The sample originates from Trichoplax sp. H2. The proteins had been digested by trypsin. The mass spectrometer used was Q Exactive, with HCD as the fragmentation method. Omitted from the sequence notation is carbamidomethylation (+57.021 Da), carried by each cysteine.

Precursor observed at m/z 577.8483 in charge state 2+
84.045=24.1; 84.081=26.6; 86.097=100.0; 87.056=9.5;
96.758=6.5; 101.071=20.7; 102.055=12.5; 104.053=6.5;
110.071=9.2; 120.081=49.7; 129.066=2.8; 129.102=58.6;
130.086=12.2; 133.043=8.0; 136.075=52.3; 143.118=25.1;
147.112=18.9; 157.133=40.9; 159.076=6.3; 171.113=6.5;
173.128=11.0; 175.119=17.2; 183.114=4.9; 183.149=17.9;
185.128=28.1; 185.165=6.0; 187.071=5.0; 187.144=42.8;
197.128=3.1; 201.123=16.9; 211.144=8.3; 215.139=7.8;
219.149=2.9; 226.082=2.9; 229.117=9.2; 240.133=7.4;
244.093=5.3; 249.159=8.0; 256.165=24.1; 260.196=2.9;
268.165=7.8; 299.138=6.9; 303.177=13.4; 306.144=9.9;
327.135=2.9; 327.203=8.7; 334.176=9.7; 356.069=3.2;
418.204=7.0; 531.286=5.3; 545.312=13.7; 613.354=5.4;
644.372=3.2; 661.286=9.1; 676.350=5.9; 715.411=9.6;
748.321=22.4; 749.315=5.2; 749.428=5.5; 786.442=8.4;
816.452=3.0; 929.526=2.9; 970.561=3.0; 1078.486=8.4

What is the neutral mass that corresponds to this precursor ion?
Multiplying (m/z − 1.00728) by 2 gives a neutral mass of 1153.682 Da.

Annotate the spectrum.
m/z 84.045: Imm-Q-NH3
m/z 84.081: Imm-K-NH3
m/z 86.097: Imm-L/I
m/z 101.071: Imm-Q
m/z 129.102: y1-H2O
m/z 130.086: y1-NH3
m/z 147.112: y1
m/z 157.133: a2
m/z 185.128: b2
m/z 256.165: b3
m/z 327.203: ALAA internal
m/z 531.286: y5
m/z 644.372: y6
m/z 715.411: y7
m/z 786.442: y8
m/z 970.561: y10

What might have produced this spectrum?
ALALAALAQQGK
Match confidence: 99%
Likely interfering peptide: GIYYLGCGVSGGEDGAR (3+, m/z 577.60): b2 171.113, y1 175.119, y3 303.177, b3 334.176, y4 418.204, y7 661.286, y8 748.321